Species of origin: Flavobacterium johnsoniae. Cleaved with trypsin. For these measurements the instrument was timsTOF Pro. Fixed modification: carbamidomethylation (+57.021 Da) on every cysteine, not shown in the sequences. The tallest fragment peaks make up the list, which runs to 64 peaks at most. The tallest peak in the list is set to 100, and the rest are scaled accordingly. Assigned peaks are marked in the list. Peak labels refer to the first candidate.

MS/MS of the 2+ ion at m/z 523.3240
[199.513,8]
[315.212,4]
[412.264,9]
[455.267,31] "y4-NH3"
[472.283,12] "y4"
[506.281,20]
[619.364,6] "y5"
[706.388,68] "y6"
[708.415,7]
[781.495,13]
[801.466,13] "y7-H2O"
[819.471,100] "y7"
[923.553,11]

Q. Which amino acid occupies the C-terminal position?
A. R (arginine).

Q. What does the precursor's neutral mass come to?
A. First m/z − 1.00728, then × 2: 1044.633 Da.

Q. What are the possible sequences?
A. LILSFPSIR
Certainty: 99%

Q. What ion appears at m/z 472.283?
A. That peak, m/z 472.283, is y4: the last 4 residues (PSIR), charge 1+.